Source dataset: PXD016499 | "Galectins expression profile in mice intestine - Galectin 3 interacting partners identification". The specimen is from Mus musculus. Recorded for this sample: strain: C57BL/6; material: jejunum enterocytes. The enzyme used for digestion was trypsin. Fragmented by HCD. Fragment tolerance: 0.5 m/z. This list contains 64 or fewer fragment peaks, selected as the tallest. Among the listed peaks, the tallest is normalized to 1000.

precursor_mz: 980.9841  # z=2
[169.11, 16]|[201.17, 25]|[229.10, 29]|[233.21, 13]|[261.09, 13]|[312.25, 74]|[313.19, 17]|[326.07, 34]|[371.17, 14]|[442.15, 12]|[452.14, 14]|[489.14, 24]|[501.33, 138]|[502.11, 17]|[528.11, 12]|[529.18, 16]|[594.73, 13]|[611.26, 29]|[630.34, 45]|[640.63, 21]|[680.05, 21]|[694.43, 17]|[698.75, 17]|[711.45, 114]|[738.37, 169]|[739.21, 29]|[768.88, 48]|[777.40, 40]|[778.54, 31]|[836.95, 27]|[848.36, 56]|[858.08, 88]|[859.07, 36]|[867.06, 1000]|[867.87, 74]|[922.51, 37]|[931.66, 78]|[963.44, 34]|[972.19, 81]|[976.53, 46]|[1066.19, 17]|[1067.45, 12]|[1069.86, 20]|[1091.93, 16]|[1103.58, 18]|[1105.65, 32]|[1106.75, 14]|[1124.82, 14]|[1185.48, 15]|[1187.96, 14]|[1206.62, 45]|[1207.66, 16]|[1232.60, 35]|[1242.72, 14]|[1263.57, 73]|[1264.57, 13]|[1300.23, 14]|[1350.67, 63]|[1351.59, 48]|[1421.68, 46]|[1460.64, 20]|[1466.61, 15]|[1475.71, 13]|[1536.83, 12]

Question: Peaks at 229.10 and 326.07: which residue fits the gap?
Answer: For a gap of 96.97, the match is proline (P), with residue mass 97.05.

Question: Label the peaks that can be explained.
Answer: 501.33 -> y5+, 630.34 -> y6+, 777.40 -> y7+, 848.36 -> y8+, 976.53 -> y9+, 1105.65 -> y10+, 1206.62 -> y11+, 1263.57 -> y12+, 1350.67 -> y13+, 1421.68 -> y14+, 711.45 -> y14++, 768.88 -> y15++, 867.06 -> y17++, 931.66 -> y18++, 229.10 -> b2+, 326.07 -> b3+, 611.26 -> b6+, 858.08 -> y17-H2O++, 922.51 -> y18-H2O++, 738.37 -> b8-NH3+, 201.17 -> a2+, 972.19 -> precursor-H2O++, 739.21 -> b8-NH3+ M+1, 1106.75 -> y10+ M+1, 1207.66 -> y11+ M+1, 1264.57 -> y12+ M+1, 1351.59 -> y13+ M+1

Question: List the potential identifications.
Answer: VEPVDASGTEKAFEPATGR
Confidence: 99%

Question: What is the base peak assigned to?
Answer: Ion y17++ is the peak at m/z 867.06: the last 17 residues (PVDASGTEKAFEPATGR), charge 2+.

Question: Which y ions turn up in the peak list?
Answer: y5, y6, y7, y8, y9, y10, y11, y12, y13, y14, y15, y17 and y18.